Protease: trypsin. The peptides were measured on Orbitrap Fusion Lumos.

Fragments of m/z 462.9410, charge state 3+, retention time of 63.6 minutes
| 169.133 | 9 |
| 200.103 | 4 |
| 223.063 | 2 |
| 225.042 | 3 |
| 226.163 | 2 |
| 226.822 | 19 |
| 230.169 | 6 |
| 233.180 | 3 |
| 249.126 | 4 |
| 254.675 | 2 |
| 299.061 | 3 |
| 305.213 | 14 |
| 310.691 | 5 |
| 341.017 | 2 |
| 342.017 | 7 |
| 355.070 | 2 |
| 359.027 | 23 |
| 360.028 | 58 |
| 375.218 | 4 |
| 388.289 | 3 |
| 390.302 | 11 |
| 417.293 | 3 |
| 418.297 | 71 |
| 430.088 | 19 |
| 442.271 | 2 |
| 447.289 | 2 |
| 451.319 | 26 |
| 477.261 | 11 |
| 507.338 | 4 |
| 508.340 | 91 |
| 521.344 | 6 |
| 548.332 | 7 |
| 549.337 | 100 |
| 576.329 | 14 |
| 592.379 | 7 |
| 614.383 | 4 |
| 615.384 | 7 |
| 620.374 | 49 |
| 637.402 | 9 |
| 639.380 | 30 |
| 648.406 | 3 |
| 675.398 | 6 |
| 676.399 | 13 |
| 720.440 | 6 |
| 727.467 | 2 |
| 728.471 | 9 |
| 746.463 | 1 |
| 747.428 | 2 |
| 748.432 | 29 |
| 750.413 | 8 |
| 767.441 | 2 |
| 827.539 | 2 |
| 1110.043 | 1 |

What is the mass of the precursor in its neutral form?
Subtract 1.00728 from the m/z and multiply the result by 3: 1385.801 Da.

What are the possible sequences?
1. (tmtpro)-LMAQMGK(tmtpro) (99%)

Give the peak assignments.
200.103 (int(AQ)), 226.163 (y_1^2), 254.675 (y_2^2), 305.213 (intact tag), 390.302 (a_1), 418.297 (b_1), 451.319 (y_1), 508.340 (y_2), 521.344 (a_2), 549.337 (b_2), 592.379 (a_3), 620.374 (b_3), 639.380 (y_3), 720.440 (a_4), 748.432 (b_4), 750.413 (y_4-NH3), 767.441 (y_4)

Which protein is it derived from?
Chaperone protein HtpG (htpG, P61184), residues 546 to 552.

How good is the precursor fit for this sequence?
The calculated value is m/z 462.9413, and the resulting error is -0.6 ppm.